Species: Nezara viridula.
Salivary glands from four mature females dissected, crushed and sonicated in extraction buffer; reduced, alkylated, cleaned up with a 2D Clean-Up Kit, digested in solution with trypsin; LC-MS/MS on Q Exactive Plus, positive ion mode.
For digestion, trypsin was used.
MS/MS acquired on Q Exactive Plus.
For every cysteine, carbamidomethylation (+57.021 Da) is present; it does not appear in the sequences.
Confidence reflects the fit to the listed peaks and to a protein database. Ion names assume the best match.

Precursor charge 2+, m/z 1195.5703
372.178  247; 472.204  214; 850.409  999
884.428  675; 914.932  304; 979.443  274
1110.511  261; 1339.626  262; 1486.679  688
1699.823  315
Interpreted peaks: 884.43 is b8; 1110.51 is b10 +PE; 1339.63 is b12 +TQ; 1486.68 is b13 +F; 1699.82 is b15 +NV; 850.41 is b15^2; 914.93 is b16^2 +E; 979.44 is b17^2 +E; 372.18 is internal EEL; 472.20 is internal NVEE
Rank 1: GTVVFQHDPETQFNVEELVAM, probability 90%
Modifications: none; Chemical formula: C106H160N26O35S; Calculated monoisotopic mass: 2389.1260 Da; Precursor mass error: +0.0 ppm; Matched intensity: 100%; Backbone bonds with an ion: 7 of 20; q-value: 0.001; Protein: Hypoxia up-regulated protein 1 (NEZAVI_LOCUS3009, A0A9P0H3Q8); Protein positions: 122-142; Peptide ends: one end was not made by the enzyme; Stretches of unproven order: G1-D8, P9-E10, T11-Q12, N14-V15, L18-M21